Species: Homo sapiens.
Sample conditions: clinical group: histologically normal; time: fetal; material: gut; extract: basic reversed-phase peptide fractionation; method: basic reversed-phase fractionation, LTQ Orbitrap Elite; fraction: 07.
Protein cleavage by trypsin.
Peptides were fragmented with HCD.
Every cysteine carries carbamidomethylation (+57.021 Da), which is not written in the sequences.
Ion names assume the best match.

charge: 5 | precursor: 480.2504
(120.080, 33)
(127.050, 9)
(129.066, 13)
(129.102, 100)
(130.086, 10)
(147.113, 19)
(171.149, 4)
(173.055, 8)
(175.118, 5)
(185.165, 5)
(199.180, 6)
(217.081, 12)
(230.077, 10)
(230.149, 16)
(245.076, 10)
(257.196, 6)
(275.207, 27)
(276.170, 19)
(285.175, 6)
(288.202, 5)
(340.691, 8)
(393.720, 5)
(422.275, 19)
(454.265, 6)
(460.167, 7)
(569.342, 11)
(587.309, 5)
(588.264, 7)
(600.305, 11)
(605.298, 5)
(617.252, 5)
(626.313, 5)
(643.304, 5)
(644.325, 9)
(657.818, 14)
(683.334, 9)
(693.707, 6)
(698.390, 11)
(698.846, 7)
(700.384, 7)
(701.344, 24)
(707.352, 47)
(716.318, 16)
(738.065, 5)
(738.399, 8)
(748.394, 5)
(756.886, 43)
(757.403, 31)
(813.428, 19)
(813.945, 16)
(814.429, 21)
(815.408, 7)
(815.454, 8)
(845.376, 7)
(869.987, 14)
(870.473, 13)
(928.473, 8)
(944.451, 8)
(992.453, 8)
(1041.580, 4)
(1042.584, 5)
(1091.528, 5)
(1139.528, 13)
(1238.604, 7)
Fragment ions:
* 147.113 = y1+
* 275.207 = y2+
* 422.275 = y3+
* 569.342 = y4+
* 285.175 = y4++
* 698.390 = y5+
* 600.305 = y9++
* 657.818 = y10++
* 707.352 = y11++
* 756.886 = y12++
* 129.066 = b2+
* 129.102 = y1-H2O+
* 130.086 = y1-NH3+
* 257.196 = y2-H2O+
* 340.691 = y5-H2O++
* 698.846 = y11-NH3++
* 230.077 = GGD internal
* 120.080 = immonium F
Ranked matches:
  AGGDETKLLVVDRETDEFFKK - 0.99
Formula: C106H169N27O36
Mass error: -2.8 ppm
Share of listed intensity explained: 48%
Bond coverage: 10 of 20
Protein match: Na(+)/H(+) exchange regulatory cofactor NHE-RF1 (NHERF1, O14745)
Location: 221-241
Organism: Homo sapiens
Precursor neutral mass: 2396.216 Da
Residues the ladder does not order: A1-G2, G3-L9, R13-D16